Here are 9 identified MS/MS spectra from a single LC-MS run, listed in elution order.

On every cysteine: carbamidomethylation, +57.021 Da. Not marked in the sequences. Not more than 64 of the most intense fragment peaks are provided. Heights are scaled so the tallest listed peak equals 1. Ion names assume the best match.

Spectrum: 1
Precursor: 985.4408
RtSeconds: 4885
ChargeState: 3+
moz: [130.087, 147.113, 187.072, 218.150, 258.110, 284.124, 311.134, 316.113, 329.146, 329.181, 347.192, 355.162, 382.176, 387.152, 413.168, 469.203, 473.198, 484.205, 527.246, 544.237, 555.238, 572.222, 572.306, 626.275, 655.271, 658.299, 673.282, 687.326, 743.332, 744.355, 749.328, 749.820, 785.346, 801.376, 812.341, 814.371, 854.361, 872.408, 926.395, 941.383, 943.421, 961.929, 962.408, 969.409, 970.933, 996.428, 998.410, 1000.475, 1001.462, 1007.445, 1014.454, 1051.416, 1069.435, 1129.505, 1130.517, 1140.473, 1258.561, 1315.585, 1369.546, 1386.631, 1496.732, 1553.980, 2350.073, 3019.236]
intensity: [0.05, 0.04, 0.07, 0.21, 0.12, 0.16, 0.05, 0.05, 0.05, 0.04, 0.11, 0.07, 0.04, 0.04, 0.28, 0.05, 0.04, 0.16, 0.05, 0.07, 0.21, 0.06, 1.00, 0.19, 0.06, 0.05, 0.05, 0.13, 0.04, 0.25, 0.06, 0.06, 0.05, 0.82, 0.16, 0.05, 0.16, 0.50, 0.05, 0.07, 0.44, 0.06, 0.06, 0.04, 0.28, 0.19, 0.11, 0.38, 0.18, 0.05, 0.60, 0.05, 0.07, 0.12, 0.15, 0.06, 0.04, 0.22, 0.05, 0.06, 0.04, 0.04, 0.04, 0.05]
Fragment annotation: 130.09 -> y1-17; 147.11 -> y1; 187.07 -> internal GE; 218.15 -> y2; 258.11 -> b3; 284.12 -> internal PGE; 311.13 -> b4-18; 316.11 -> internal GEE; 329.15 -> b4; 329.18 -> y3-18; 347.19 -> y3; 355.16 -> internal PQE; 382.18 -> b5-18; 387.15 -> internal GEEA; 413.17 -> internal PGEE; 469.20 -> b6-18; 484.21 -> internal PGEEA; 544.24 -> b7; 572.31 -> y5; 655.27 -> b8-18; 658.30 -> y14^2; 673.28 -> b8; 687.33 -> y6; 744.36 -> y7; 801.38 -> y8; 854.36 -> b10-18; 872.41 -> y9; 926.40 -> b11-17; 943.42 -> b11; 961.93 -> y21-18^2; 962.41 -> y21-17^2; 970.93 -> y21^2; 996.43 -> b12-18; 1000.48 -> y11; 1014.45 -> b12; 1129.51 -> y12; 1130.52 -> y12 iso1; 1258.56 -> y13; 1315.59 -> y14; 1386.63 -> y15
Top hit: EAGAASGEQAAAPGEEAAAGEEGAAGGDPQEAK (confidence 0.99)
PTMs: none | Molecular formula: C118H184N36O53 | Protein's organism: Homo sapiens | Order not shown by the fragments: E1-G3, A5-G7, Q9-A11, P13-A18, G23-A24, P29-Q30

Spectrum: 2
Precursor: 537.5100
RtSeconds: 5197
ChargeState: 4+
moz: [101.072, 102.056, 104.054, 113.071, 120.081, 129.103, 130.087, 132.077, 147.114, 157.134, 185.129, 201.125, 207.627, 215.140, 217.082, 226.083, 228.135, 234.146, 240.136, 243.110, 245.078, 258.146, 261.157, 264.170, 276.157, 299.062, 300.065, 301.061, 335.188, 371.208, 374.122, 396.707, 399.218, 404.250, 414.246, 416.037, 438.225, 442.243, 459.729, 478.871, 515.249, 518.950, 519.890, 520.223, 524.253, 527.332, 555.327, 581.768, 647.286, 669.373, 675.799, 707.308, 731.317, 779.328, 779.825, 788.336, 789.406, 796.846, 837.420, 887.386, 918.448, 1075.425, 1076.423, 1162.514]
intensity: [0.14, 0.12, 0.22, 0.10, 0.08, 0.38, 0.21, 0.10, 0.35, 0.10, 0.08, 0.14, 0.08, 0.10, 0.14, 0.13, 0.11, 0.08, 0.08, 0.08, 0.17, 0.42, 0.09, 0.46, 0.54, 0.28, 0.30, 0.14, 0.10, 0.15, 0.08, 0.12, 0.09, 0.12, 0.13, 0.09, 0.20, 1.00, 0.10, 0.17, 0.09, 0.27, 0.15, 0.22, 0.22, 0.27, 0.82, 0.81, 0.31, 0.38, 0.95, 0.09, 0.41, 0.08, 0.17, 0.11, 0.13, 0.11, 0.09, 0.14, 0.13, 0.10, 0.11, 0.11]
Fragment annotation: 101.07 -> Imm-Q; 102.06 -> Imm-E; 104.05 -> Imm-M; 129.10 -> y1-18; 130.09 -> y1-17; 147.11 -> y1; 157.13 -> internal AI-28; 185.13 -> internal AI; 217.08 -> internal DE-28; 228.14 -> internal IN; 243.11 -> internal NQ; 245.08 -> internal DE; 258.15 -> y2-18; 276.16 -> y2; 335.19 -> b6^2; 371.21 -> b3; 374.12 -> internal DEE; 399.22 -> b7^2; 414.25 -> a4; 442.24 -> b4; 459.73 -> y7^2; 515.25 -> y8-18^2; 524.25 -> y8^2; 527.33 -> a5; 555.33 -> b5; 581.77 -> y9^2; 647.29 -> y10^2; 669.37 -> b6; 675.80 -> y11^2; 731.32 -> y12-17^2; 788.34 -> y13-17^2; 789.41 -> y6; 796.85 -> y13^2; 837.42 -> b8-17; 918.45 -> y7; 1162.51 -> y9
Top hit: VRDAINQGMDEELERDEK (confidence 0.99)
PTMs: none | Molecular formula: C86H143N27O35S | Protein's organism: Homo sapiens | Order not shown by the fragments: V1-D3, L13-D16

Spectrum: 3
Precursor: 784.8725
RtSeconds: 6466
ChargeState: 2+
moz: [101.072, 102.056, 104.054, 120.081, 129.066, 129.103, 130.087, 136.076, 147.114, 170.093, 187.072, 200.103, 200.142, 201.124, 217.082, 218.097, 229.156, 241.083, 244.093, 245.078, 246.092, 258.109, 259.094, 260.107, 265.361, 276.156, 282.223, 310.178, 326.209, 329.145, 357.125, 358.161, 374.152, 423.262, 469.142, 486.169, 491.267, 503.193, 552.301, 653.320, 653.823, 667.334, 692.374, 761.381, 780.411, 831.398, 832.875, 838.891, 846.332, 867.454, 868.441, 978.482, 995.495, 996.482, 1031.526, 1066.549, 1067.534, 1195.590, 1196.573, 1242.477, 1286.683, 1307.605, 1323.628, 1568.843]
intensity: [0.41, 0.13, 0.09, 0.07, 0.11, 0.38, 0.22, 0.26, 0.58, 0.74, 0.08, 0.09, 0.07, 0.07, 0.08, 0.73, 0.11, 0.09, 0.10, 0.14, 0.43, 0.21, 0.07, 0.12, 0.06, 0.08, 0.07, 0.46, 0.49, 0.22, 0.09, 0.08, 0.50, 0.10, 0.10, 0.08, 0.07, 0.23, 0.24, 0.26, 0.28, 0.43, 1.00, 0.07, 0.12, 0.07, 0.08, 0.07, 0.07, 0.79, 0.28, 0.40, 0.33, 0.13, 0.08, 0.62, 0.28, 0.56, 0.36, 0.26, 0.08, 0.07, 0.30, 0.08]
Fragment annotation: 101.07 -> Imm-Q; 102.06 -> Imm-E; 104.05 -> Imm-M; 129.10 -> y1-18; 130.09 -> y1-17; 136.08 -> Imm-Y; 147.11 -> y1; 200.10 -> internal AQ; 201.12 -> internal SI; 217.08 -> internal DE-28; 218.10 -> a2; 245.08 -> internal DE; 246.09 -> b2; 258.11 -> internal QE; 260.11 -> internal MQ; 310.18 -> y2; 329.15 -> internal QEA; 357.13 -> b3-17; 358.16 -> internal IDE; 374.15 -> b3; 423.26 -> y3; 486.17 -> b4-17; 503.19 -> b4; 552.30 -> y4; 653.32 -> y11-18^2; 653.82 -> y11-17^2; 667.33 -> y5; 780.41 -> y6; 867.45 -> y7; 978.48 -> y8-17; 995.50 -> y8; 1066.55 -> y9; 1195.59 -> y10
Top hit: NMQEAQSIDEIYK (confidence 0.99)
PTMs: none | Molecular formula: C66H105N17O25S | Protein's organism: Homo sapiens | Order not shown by the fragments: N1-M2

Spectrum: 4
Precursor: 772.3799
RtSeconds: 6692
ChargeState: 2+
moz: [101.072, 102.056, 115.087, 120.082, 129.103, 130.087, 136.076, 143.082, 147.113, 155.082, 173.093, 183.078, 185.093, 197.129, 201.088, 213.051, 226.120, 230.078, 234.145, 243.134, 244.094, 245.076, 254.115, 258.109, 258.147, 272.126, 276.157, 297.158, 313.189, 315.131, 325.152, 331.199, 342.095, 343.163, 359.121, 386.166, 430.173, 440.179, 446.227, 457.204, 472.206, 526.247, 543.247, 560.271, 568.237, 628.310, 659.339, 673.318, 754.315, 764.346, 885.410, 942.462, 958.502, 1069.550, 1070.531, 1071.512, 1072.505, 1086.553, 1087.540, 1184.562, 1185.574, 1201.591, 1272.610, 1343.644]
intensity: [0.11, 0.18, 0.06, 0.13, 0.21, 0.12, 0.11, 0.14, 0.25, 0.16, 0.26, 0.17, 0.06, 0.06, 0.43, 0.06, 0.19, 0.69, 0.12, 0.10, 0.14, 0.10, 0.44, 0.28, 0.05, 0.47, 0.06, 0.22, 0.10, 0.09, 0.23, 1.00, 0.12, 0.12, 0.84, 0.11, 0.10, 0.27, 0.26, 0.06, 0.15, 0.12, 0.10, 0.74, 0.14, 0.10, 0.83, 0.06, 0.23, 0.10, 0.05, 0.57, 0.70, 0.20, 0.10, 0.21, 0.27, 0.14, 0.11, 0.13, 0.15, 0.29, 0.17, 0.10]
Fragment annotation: 101.07 -> Imm-Q; 102.06 -> a1; 115.09 -> internal AA-28; 129.10 -> y1-18; 130.09 -> y1-17; 143.08 -> internal AA; 147.11 -> y1; 173.09 -> a2; 183.08 -> b2-18; 185.09 -> internal PS; 201.09 -> b2; 234.15 -> y2; 244.09 -> internal DQ; 254.12 -> b3-18; 258.11 -> internal AAD; 272.13 -> b3; 313.19 -> y3-18; 315.13 -> internal ADQ; 325.15 -> b4-18; 331.20 -> y3; 343.16 -> b4; 386.17 -> internal AADQ; 430.17 -> internal DQW; 440.18 -> b5-18; 446.23 -> y4; 543.25 -> y5-17; 560.27 -> y5; 568.24 -> b6-18; 628.31 -> y11-17^2; 659.34 -> y6; 754.32 -> b7-18; 885.41 -> b8; 958.50 -> y8; 1086.55 -> y9; 1184.56 -> y10-17; 1185.57 -> y10-17 iso1; 1201.59 -> y10
Top hit: EAAADQWLVNDPSK (confidence 0.99)
PTMs: none | Molecular formula: C67H102N18O24 | Protein's organism: Homo sapiens | Order not shown by the fragments: E1-A2, W7-L8
Apparently also in the isolation window: NDEIEPTAFSYEK, 2+, precursor 771.86. Ions: 230.08 -> b2; 276.16 -> y2; 359.12 -> b3; 472.21 -> b4; 673.32 -> y5; 942.46 -> y8

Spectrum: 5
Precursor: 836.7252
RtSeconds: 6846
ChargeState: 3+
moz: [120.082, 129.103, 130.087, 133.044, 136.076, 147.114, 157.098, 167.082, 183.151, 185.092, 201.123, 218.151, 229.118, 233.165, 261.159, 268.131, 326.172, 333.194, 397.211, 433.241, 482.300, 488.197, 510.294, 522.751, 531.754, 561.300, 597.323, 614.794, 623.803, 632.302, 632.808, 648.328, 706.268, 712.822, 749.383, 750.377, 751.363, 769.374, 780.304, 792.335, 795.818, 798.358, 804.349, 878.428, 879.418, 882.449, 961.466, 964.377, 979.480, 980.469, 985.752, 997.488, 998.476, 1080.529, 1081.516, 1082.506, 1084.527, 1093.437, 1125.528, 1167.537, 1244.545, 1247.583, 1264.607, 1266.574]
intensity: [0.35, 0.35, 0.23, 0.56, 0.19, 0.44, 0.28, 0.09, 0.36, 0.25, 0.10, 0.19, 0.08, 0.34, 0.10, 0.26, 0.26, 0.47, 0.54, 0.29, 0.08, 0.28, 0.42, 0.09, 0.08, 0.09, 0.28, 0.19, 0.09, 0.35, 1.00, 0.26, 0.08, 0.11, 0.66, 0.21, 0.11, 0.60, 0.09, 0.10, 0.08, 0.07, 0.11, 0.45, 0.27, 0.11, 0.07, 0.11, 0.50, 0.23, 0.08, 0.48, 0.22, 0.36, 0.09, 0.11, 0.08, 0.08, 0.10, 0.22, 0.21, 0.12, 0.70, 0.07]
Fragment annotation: 129.10 -> y1-18; 130.09 -> y1-17; 133.04 -> Imm-C(cam); 147.11 -> y1; 157.10 -> internal PS-28; 167.08 -> internal PS-18; 183.15 -> a2; 185.09 -> internal PS; 201.12 -> y2-17; 218.15 -> y2; 229.12 -> internal ID; 326.17 -> b3; 397.21 -> b4; 433.24 -> y4; 482.30 -> a5; 510.29 -> b5; 531.75 -> y10-18^2; 561.30 -> y5; 597.32 -> b6; 623.80 -> y12-18^2; 632.81 -> y12^2; 648.33 -> y6; 712.82 -> y13^2; 749.38 -> y7; 751.36 -> b8-18; 769.37 -> b8; 878.43 -> y8; 882.45 -> b9; 961.47 -> y9-18; 979.48 -> y9; 997.49 -> b10; 1080.53 -> y10; 1084.53 -> b11; 1167.54 -> y11; 1244.55 -> b12; 1247.58 -> y12-17; 1264.61 -> y12
Top hit: PIDALSGDLDSCPSTTETSQNTAK (confidence 0.99)
PTMs: only the fixed ones | Molecular formula: C101H166N28O44S | Protein's organism: Homo sapiens | Order not shown by the fragments: P1-D3, G7-D8, N21-T22

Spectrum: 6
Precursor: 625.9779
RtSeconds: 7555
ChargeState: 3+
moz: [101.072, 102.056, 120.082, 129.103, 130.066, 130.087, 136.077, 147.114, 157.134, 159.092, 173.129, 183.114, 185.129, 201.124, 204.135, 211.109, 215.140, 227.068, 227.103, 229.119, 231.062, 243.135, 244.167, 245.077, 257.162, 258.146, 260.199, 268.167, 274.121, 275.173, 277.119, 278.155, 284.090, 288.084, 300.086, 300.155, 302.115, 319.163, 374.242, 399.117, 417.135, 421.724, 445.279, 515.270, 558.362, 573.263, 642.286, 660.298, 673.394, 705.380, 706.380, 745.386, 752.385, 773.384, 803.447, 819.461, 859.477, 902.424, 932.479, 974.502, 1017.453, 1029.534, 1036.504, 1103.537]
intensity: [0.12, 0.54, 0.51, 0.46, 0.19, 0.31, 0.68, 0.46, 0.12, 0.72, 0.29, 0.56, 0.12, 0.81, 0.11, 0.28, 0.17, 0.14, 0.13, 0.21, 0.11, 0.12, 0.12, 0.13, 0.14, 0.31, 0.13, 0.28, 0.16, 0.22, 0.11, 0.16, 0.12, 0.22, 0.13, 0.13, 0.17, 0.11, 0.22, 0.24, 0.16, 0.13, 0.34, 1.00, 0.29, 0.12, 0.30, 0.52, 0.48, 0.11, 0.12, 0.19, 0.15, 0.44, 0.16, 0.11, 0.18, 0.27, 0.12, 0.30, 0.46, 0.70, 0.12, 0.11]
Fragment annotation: 101.07 -> Imm-Q; 102.06 -> a1; 129.10 -> y1-18; 130.09 -> y1-17; 147.11 -> y1; 159.09 -> Imm-W; 257.16 -> y2-18; 258.15 -> y2-17; 275.17 -> y2; 300.16 -> internal DIA; 374.24 -> y3; 421.72 -> y7-17^2; 445.28 -> y4; 558.36 -> y5; 573.26 -> b5; 642.29 -> b6-18; 660.30 -> b6; 673.39 -> y6; 745.39 -> a7; 773.38 -> b7; 859.48 -> y7; 902.42 -> b8; 974.50 -> y8; 1017.45 -> b9; 1103.54 -> y9
Top hit: ERTEGSLEDWDIAVQK (confidence 0.99)
PTMs: none | Molecular formula: C80H126N22O30 | Protein's organism: Homo sapiens | Order not shown by the fragments: E1-G5

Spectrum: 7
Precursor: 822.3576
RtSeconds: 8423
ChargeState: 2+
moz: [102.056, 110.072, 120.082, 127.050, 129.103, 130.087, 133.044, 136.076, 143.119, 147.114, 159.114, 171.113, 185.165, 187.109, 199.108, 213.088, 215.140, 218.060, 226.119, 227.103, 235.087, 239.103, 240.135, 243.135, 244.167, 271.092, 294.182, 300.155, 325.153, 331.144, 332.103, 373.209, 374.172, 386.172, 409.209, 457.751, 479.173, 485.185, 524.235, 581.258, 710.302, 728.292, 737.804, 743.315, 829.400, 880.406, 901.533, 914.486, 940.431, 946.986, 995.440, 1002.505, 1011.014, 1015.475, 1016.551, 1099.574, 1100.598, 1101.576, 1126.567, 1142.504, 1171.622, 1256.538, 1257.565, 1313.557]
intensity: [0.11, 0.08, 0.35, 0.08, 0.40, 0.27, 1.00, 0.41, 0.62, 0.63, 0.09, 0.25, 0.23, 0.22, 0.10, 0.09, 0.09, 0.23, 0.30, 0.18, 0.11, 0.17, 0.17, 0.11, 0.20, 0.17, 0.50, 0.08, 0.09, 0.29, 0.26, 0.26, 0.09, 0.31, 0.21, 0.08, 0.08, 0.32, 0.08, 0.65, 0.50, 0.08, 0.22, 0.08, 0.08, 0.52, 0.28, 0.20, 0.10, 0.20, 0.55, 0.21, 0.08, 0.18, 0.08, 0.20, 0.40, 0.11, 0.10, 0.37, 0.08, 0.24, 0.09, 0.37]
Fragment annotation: 102.06 -> Imm-E; 120.08 -> Imm-F; 129.10 -> y1-18; 130.09 -> y1-17; 133.04 -> Imm-C(cam); 143.12 -> a2; 147.11 -> y1; 171.11 -> b2; 215.14 -> internal LE-28; 218.06 -> internal CG; 243.14 -> internal LE; 294.18 -> y2; 300.16 -> internal GLE; 331.14 -> b3; 332.10 -> internal CGN; 409.21 -> y3; 479.17 -> internal CGNF; 485.19 -> b5-17; 524.24 -> y4; 581.26 -> y5; 710.30 -> y6; 728.29 -> y13-18^2; 880.41 -> y8; 995.44 -> y9; 1142.50 -> y10; 1256.54 -> y11; 1313.56 -> y12
Top hit: GLCGNFN[Deamidated]GLEGDDFK (confidence 0.99)
PTMs: deamidation on N7 | Molecular formula: C70H102N18O26S | Protein's organism: Homo sapiens | Order not shown by the fragments: G1-L2, G8-L9

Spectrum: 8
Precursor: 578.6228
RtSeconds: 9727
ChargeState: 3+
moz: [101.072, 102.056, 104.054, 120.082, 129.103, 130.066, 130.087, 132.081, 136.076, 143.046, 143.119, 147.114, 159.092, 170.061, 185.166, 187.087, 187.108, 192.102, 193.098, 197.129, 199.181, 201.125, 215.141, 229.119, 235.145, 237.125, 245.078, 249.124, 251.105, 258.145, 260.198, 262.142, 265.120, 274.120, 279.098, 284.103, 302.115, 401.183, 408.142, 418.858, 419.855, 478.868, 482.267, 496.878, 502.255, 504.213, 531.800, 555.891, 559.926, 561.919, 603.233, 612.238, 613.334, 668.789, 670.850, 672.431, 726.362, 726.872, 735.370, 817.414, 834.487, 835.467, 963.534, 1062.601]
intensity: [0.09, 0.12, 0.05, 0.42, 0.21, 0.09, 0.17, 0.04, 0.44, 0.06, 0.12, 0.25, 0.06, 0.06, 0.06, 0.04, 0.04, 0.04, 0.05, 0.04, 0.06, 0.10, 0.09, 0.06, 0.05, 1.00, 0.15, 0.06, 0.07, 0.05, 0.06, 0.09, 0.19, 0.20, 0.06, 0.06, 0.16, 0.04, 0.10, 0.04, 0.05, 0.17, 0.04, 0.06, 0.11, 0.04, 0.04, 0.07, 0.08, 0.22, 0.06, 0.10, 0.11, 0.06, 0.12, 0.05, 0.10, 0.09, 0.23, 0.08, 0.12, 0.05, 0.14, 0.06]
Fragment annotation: 102.06 -> Imm-E; 120.08 -> Imm-F; 129.10 -> y1-18; 130.09 -> y1-17; 136.08 -> Imm-Y; 147.11 -> y1; 201.13 -> internal VE-28; 229.12 -> internal VE; 237.13 -> a2; 245.08 -> internal ED; 251.11 -> internal DY-28; 262.14 -> y2; 265.12 -> b2; 279.10 -> internal DY; 408.14 -> internal YED; 482.27 -> y8^2; 531.80 -> y9^2; 613.33 -> y10^2; 670.85 -> y11^2; 726.36 -> y12-18^2; 735.37 -> y12^2; 834.49 -> y7; 963.53 -> y8; 1062.60 -> y9
Top hit: TYEDYVEGLRVFDK (confidence 0.99)
PTMs: none | Molecular formula: C79H116N18O26 | Protein's organism: Homo sapiens | Order not shown by the fragments: T1-Y2, G8-F12

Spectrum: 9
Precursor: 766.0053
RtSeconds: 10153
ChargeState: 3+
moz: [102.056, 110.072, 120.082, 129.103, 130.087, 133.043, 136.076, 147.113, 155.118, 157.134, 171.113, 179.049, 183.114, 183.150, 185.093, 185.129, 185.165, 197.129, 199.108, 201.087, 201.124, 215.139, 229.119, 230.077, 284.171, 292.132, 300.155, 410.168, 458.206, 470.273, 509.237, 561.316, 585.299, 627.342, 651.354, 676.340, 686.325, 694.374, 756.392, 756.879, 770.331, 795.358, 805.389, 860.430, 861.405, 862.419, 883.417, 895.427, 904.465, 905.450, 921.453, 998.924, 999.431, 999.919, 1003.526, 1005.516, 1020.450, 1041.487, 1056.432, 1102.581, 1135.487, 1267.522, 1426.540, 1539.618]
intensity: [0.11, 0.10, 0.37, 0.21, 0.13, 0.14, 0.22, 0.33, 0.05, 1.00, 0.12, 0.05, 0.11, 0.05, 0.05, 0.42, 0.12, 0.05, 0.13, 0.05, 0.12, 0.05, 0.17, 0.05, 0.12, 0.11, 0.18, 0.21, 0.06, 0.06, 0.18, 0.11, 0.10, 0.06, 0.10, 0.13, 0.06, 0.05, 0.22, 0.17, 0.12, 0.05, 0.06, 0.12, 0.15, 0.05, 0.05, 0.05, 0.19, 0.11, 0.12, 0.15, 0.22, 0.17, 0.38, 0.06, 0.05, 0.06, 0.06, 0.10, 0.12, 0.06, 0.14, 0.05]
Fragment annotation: 110.07 -> Imm-H; 120.08 -> Imm-F; 129.10 -> y1-18; 130.09 -> y1-17; 133.04 -> Imm-C(cam); 147.11 -> y1; 157.13 -> a2; 171.11 -> internal PT-28; 185.13 -> b2; 199.11 -> internal PT; 201.12 -> internal ID-28; 229.12 -> internal ID; 284.17 -> y2; 300.16 -> b3; 458.21 -> internal PTCV; 470.27 -> y4; 585.30 -> y5; 770.33 -> y12^2; 860.43 -> y7; 998.92 -> y16^2; 999.43 -> y16^2 iso1; 1020.45 -> y8; 1056.43 -> y17^2; 1135.49 -> y9; 1426.54 -> y11; 1539.62 -> y12
Top hit: AIDPTCVLCMDCFQDSVHK (confidence 0.99)
PTMs: only the fixed ones | Molecular formula: C95H150N26O32S4 | Protein's organism: Homo sapiens | Order not shown by the fragments: A1-I2, P4-V7, C9-M10, F13-Q14, S16-V17

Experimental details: Material from Homo sapiens was analysed. Sample details: material: colorectal tissue, microdissected cells (FFPE); clinical group: adenoma. The technique used to fragment the peptides was HCD.